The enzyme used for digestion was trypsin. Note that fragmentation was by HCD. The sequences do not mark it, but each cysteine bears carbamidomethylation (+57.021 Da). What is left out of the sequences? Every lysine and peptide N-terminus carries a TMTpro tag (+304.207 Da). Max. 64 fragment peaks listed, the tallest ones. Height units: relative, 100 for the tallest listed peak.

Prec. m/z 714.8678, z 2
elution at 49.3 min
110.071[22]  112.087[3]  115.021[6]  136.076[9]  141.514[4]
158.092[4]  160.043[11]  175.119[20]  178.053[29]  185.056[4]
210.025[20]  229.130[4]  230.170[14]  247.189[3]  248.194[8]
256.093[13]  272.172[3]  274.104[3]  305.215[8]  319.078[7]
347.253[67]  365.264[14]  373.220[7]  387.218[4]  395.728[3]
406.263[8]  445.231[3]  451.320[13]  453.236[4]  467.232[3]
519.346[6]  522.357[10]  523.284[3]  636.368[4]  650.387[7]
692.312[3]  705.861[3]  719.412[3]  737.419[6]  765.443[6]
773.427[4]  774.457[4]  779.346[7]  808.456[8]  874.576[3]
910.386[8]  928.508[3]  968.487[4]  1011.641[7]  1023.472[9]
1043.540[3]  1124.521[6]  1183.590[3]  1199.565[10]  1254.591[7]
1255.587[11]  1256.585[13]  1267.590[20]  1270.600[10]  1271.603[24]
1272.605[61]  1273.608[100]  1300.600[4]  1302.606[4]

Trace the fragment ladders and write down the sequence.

For precursor m/z 714.8678 and charge 2+: neutral mass 1427.721 Da.

y fragments, read from the C-terminus, starting with one water and one proton (19.018):
y1 175.119: +156.101 = R
y(n) 692.312: +517.193 = residues left unassigned
y(n) 779.346: +87.034 = S
y(n) 910.386: +131.040 = M
y(n) 1023.472: +113.086 = L/I
Last y -> MH+ (whole peptide): 405.26 = T with the terminal +304.21

The b-ion series, read from the N-terminus, with a start of 1.007 (one proton):
b1 406.263: +405.256 = T with the terminal +304.21
b2 519.346: +113.083 = L/I
b3 650.387: +131.041 = M
b4 737.419: +87.032 = S
b5 808.456: +71.037 = A
b6 968.487: +160.031 = C(+57.02)

b 968.487 plus y 175.119 differs from the neutral mass plus two protons by 286.13 = residues left unassigned

Reading, N- to C-terminus: TLMSAC<gap 286.13>R (unresolved stretches are given as masses). L stands for leucine or isoleucine, which have the same mass.

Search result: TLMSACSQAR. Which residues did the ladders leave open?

286.13: SQA, 286.128 by calculation
Peptide mass: 1427.719 Da (calculated).

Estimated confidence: 0.99
Explained peaks:
175.119 → y1
1023.472 → y9
808.456 → b5
305.215 → intact tag
406.263 → b1
910.386 → y8
650.387 → b3
779.346 → y7
737.419 → b4
519.346 → b2
968.487 → b6
158.092 → y1-NH3
229.130 → y2-NH3
112.087 → immonium R-NH3
705.861 → precursor-H2O^2
692.312 → y6
719.412 → b4-H2O